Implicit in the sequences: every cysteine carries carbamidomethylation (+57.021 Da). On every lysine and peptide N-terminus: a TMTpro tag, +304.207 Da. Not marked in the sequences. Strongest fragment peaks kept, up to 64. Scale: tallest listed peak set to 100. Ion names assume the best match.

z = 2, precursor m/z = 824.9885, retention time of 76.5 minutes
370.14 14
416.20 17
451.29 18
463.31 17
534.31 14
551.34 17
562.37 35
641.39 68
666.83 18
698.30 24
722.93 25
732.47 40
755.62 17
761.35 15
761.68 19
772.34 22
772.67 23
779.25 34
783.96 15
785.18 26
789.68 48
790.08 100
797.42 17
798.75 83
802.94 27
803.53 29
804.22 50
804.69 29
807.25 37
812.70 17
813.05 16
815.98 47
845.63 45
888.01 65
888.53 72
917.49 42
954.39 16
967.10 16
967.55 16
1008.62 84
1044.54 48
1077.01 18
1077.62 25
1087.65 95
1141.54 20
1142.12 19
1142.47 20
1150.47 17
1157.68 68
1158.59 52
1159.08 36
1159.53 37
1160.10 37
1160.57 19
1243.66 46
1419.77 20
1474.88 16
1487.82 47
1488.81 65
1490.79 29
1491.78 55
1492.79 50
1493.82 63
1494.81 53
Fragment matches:
416.20 y4
641.39 y7
917.49 y9
1087.65 y11
1243.66 y13
463.31 b2
562.37 b3
732.47 b5
845.63 b6
1008.62 b7
1474.88 b13
534.31 a3
815.98 parent-H2O++
Peptide matches:
1. TGVGLLYPGAVAAR	confident
Mods: only the fixed ones | Formula: C69[13C]7H126N18[15N]2O20 | Calculated mass: 1647.9633 Da | Error: -0.5 ppm | Intensity explained: 25% | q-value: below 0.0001 | Protein match: Phosphodiester glycosidase domain-containing protein (KY5_0768, A0A291Q2S0) | Location: 87-100

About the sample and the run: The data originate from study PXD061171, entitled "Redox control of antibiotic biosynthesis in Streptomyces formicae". The biological material was derived from Streptomyces formicae. Experimental condition: material: whole-cell biomass; medium: SFM agar; time: 5 days growth. Digestion protease: trypsin. Acquisition details: instrument Orbitrap Eclipse, fragmentation CID. Fragment masses are of low resolution, good to about 0.5 m/z.